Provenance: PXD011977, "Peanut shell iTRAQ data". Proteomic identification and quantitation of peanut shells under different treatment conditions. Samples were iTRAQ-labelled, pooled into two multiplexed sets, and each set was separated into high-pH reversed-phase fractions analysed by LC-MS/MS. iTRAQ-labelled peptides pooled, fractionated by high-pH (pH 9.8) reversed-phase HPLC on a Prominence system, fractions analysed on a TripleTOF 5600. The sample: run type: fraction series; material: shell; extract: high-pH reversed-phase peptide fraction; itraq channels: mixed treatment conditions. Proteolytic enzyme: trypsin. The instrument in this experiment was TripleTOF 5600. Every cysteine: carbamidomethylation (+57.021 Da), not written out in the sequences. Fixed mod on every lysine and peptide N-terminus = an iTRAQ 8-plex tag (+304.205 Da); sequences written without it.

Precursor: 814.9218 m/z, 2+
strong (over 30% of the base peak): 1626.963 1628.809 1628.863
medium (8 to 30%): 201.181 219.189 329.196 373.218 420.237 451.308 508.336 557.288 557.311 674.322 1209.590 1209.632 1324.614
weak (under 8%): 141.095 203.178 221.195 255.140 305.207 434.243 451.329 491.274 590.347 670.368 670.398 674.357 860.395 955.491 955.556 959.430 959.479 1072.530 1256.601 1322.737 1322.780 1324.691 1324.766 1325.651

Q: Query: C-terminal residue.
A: Residue: arginine (R).

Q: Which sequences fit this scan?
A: DHIVADWDTPR
How sure: 99%
Next best: n/a

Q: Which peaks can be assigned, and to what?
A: 420.237 b1, 674.322 y5, 373.218 y3, 1209.590 y10, 557.288 b2, 1256.601 b8, 860.395 y7, 1072.530 y9, 955.491 b6, 255.140 y2-NH3, 670.368 b3

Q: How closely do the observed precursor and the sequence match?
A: +1.8 ppm, based on a calculated m/z of 814.9203.

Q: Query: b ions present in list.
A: b1, b2, b3, b6 and b8.

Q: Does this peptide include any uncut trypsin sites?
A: None.